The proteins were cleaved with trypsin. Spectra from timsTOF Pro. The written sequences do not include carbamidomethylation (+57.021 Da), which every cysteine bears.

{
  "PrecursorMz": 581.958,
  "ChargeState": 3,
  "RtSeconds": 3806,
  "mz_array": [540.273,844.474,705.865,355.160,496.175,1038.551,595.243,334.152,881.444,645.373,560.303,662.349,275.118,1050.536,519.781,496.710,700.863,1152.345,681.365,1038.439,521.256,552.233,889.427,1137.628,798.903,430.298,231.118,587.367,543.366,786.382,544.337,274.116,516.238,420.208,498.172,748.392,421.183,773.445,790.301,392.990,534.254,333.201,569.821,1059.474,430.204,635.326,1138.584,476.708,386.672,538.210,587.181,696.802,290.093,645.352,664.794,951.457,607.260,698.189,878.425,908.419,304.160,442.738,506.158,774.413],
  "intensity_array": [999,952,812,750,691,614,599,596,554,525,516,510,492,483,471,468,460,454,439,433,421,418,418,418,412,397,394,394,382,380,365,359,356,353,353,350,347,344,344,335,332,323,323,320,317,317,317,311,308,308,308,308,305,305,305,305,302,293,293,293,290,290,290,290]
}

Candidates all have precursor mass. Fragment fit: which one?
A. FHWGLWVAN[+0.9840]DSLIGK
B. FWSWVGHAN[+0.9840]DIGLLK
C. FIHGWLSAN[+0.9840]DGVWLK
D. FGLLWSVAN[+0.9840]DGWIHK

B, i.e. FWSWVGHAN[+0.9840]DIGLLK. The b and y ions that match come to 2 for A, 11 for B, 1 for C and 1 for D.

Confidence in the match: 0.90
Fragment ions:
844.47,y8
705.87,y13++
1038.55,y10
334.15,b2
560.30,y11-H2O++
662.35,y12++
519.78,y10++
1137.63,y11
798.90,y14++
430.30,y4
421.18,b3
430.20,internal SWVG
607.26,b4